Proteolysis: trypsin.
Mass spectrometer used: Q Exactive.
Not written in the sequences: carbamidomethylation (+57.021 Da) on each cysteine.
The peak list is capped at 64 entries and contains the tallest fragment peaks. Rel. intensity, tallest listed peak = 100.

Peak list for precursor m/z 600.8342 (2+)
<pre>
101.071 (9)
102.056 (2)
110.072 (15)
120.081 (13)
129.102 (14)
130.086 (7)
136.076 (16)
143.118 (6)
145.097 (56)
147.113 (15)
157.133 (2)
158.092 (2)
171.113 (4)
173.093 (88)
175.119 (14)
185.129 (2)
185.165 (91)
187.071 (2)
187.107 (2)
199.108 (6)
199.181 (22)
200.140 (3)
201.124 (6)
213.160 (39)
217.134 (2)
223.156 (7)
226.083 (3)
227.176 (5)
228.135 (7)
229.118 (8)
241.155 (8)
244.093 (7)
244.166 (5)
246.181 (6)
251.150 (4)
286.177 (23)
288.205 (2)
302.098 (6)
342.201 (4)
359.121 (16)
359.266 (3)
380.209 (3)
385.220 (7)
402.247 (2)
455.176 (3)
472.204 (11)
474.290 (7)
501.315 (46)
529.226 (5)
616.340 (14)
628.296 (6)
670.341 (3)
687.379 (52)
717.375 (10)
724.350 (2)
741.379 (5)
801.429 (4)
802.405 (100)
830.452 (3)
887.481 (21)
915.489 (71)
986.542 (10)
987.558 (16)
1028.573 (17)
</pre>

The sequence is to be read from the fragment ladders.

Precursor m/z 600.8342, charge 2+, neutral mass 1199.654 Da.

We read the y series from the C-terminus, starting from water plus a proton (19.018):
y1 175.119: +156.101 = R
y2 288.205: +113.086 = L/I
y3 402.247: +114.042 = N
y4 501.315: +99.068 = V
y5 616.340: +115.025 = D
y6 687.379: +71.039 = A
y7 802.405: +115.026 = D
y8 915.489: +113.084 = L/I
y9 1028.573: +113.084 = L/I
Beyond the last y ion, up to the whole peptide (MH+): 172.09 = a gap that could be A + T

b ladder, starting at 1.007 for a proton, read from the N-terminus:
b2 173.093: +172.086 = a gap that could be A + T
b3 286.177: +113.084 = L/I

What the steps support is [172.086]LLDADVNLR; they leave the rest open. L stands for leucine or isoleucine, which have the same mass.

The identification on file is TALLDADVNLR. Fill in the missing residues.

- TA: calculated 172.085, observed 172.086
Its calculated mass is 1199.651 Da, and the precursor gives 1199.654.

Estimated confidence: 0.99
What each peak is: y1+ +R 175.119, y2+ +L 288.205, y3+ +N 402.247, y4+ +V 501.315, y5+ +D 616.340, y6+ +A 687.379, y7+ +D 802.405, y8+ +L 915.489, y9+ +L 1028.573, b2+ +TA 173.093, b3+ +L 286.177, y1-NH3+ 158.092, y3-NH3+ 385.220, a2+ 145.097, int. AL-CO 157.133, int. AL 185.129, int. DA 187.071, int. LL-CO 199.181, int. NL-CO 200.140, int. LD-CO 201.124, int. LL 227.176, int. NL 228.135, int. LD 229.118, int. DAD 302.098, int. LLD 342.201
Likely interfering peptide: VIVGINEDLVK/2 at m/z 599.86, with y1+ 147.113, b2+ 213.160, y2+ 246.181, y3+ 359.266, y4+ 474.290, y6+ 717.375, y8+ 887.481